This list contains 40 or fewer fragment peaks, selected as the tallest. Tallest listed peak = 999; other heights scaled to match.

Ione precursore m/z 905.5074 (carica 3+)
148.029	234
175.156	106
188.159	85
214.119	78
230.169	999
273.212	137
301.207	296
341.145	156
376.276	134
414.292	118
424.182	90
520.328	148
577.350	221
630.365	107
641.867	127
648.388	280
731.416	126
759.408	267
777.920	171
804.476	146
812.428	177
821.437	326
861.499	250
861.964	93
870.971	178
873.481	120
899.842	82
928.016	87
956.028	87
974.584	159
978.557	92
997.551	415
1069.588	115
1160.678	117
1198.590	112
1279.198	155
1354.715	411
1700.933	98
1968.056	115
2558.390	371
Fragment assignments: 376.276 y(1) +K(tmt), 520.328 y(3) +GS, 577.350 y(4) +G, 648.388 y(5) +A, 804.476 y(7) +GV, 861.499 y(8) +G, 974.584 y(9) +I, 1160.678 y(11) +SV, 1700.933 y(16), 978.557 y(18)²⁺ +VR, 301.207 b(1) +(tmt)-A, 414.292 b(2) +L, 630.365 b(4) +SE, 759.408 b(5) +E, 1354.715 b(10), 777.920 b(12)²⁺ +TV, 821.437 b(13)²⁺ +S, 870.971 b(14)²⁺ +V, 956.028 b(16)²⁺ +IG, 1968.056 b(17) +G, 1069.588 b(19)²⁺ +VA, 997.551 b(7)-NH3, 812.428 b(13)-H2O²⁺, 861.964 b(14)-H2O²⁺, 273.212 a(1), 731.416 a(5), 214.119 internal GGV, 341.145 internal PQD, 230.169 whole tag
Matches:
1) (tmt)-ALSEEVRPQDTVSVIGGVAGGSK(tmt): firm
Mods: a TMT 6/10/11-plex tag on the N-terminus and a TMT 6/10/11-plex tag on K23; Mass error: -0.5 ppm; Taxon: Mus musculus; Specificity: one end was not made by the enzyme

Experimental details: The sample comes from Mus musculus. Experimental condition: strain: C57BL/6J; genotype: wild type. Protease used: trypsin. The instrument in this experiment was Orbitrap Fusion Lumos.